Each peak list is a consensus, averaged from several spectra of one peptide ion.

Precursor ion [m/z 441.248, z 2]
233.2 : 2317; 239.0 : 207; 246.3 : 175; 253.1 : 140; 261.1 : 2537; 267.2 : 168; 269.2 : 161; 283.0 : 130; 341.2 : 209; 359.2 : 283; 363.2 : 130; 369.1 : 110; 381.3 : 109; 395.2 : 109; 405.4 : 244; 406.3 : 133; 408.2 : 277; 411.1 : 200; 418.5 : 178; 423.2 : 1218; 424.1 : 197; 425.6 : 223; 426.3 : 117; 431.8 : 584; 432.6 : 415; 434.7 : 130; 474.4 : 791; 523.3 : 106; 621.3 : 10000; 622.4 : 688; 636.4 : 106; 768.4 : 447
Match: LFFDLAR 99%
Chemical formula: C43H64N10O10
Share of listed intensity explained: 73%
Backbone bonds with an ion: 4 of 6
Residues the ladder does not order: L5-R7
Peak assignments: 621.3: y5; 261.1: b2; 233.2: a2; 622.4: y5 M+1; 768.4: y6; 359.2: y3; 408.2: b3; 341.2: y3-H2O

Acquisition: This one is from Schizosaccharomyces pombe. The peptide ions were fragmented by CID. Low-resolution MS/MS; allow 0.5 m/z on fragment masses.